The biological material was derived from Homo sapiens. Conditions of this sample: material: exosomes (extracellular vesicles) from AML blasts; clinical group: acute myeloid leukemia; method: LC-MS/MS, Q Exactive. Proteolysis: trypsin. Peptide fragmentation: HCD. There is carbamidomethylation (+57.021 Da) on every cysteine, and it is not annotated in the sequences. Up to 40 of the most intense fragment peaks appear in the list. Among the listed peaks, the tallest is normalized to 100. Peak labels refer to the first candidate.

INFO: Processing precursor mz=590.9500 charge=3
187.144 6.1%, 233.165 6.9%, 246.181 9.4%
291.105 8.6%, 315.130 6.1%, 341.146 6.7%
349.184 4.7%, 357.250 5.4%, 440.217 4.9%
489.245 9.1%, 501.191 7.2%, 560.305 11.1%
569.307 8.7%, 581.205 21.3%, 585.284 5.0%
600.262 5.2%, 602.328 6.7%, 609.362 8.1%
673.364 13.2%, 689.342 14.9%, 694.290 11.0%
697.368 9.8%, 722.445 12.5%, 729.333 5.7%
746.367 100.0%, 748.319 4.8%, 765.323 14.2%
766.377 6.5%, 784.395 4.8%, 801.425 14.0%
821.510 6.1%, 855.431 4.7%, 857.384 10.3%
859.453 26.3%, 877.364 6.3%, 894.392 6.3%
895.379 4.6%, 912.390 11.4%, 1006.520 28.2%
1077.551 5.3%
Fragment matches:
ion	m/z
y2 +VK	246.181
y5 +NAE	560.305
y6 +E	689.342
y7 +G	746.367
y8 +L	859.453
y9 +F	1006.520
y10 +A	1077.551
b5	581.205
b6 +L	694.290
b7 +A	765.323
b8 +F	912.390
y7-NH3	729.333
b8-H2O	894.392
b8-NH3	895.379
precursor-NH3^3+	585.284
int ENA	315.130
Peptide: MTSNM[Oxidation]LAFLGENAEVK
Est. probability: 60%
Competing matches: M[Oxidation]TSNMLAFLGENAEVK, probability 40%
Neutral mass: 1769.828 Da